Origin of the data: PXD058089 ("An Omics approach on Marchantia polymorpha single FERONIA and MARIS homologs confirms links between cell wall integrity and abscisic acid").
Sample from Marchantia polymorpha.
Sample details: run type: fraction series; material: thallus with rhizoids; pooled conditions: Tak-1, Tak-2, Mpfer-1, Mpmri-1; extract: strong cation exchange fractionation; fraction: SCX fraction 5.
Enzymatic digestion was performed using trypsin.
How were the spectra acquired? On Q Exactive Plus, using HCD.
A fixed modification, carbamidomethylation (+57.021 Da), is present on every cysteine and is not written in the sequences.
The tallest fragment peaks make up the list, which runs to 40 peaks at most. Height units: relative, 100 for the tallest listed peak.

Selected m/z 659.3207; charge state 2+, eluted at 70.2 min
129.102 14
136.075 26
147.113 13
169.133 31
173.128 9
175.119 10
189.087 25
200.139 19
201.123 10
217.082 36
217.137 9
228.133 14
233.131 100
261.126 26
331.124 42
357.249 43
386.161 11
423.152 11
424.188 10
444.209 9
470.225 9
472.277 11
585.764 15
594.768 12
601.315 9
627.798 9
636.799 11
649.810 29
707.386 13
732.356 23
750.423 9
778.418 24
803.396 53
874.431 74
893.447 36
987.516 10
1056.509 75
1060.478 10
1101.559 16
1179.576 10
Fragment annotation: y1 = 147.11, y3 = 357.25, y4 = 472.28, y5 = 601.32, y6 = 732.36, y7 = 803.40, y8 = 874.43, y9 = 987.52, y10 = 1101.56, b2 = 217.08, b3 = 331.12, b4 = 444.21, y1-H2O = 129.10, a2 = 189.09
Ranked matches:
1) SENLAAMEDPLK, confident, 99%
Formula: C55H92N14O21S | Monoisotopic mass: 1316.6282 Da | Mass error: -1.0 ppm | Intensity explained: 41% | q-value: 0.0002 | From protein: ATP-dependent Clp protease proteolytic subunit (AXG93_154s1140, A0A176VID4) | Residues: 297-308 | Organism: Marchantia polymorpha | Stretches of unproven order: S1-E2, P10-L11